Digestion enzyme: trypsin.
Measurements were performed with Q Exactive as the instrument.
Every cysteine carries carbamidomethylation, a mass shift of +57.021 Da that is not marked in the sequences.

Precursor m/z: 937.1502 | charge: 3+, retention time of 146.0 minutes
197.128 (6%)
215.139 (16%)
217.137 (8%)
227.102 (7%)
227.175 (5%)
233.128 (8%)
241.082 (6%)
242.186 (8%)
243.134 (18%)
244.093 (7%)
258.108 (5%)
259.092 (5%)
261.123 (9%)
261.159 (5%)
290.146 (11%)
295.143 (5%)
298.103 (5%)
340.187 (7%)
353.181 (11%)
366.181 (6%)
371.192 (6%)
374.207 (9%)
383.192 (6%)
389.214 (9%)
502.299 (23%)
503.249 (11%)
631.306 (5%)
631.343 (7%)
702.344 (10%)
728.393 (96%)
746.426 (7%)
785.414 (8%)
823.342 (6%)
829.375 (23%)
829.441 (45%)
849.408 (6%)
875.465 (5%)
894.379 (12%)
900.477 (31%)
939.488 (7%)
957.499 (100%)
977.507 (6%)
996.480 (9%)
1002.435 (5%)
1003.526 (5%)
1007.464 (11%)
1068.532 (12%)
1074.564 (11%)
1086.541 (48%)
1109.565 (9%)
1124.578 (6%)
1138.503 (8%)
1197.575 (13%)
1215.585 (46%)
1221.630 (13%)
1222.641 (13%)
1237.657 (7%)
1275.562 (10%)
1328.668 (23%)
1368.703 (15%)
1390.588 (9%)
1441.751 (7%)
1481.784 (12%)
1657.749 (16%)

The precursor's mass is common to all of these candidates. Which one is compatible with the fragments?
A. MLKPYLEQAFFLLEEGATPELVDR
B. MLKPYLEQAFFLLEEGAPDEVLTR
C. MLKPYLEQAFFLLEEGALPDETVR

A, peptide MLKPYLEQAFFLLEEGATPELVDR. How many b and y ions match? 19 for A, 14 for B and 14 for C.

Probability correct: 0.99
Fragment matches: 215.139 (internal LE-CO), 217.137 (a2), 227.102 (internal PE), 227.175 (internal LL), 233.128 (internal PY-CO), 241.082 (internal EE-H2O), 242.186 (internal LK), 243.134 (internal LE), 258.108 (internal EQ), 259.092 (internal EE), 261.123 (internal PY), 261.159 (internal FL), 290.146 (y2), 295.143 (internal FF), 340.187 (internal PEL), 353.181 (internal LEQ-H2O), 366.181 (internal AFF), 371.192 (internal LEQ), 374.207 (internal PYL), 389.214 (y3), 502.299 (y4), 503.249 (internal PYLE), 631.306 (internal PYLEQ), 631.343 (y5), 702.344 (internal PYLEQA), 728.393 (y6), 746.426 (b6), 829.441 (y7), 875.465 (b7), 900.477 (y8), 939.488 (y9-H2O), 957.499 (y9), 1003.526 (b8), 1068.532 (y10-H2O), 1074.564 (b9), 1086.541 (y10), 1197.575 (y11-H2O), 1215.585 (y11), 1221.630 (b10), 1222.641 (b10 isotope), 1328.668 (y12), 1368.703 (b11), 1441.751 (y13), 1481.784 (b12)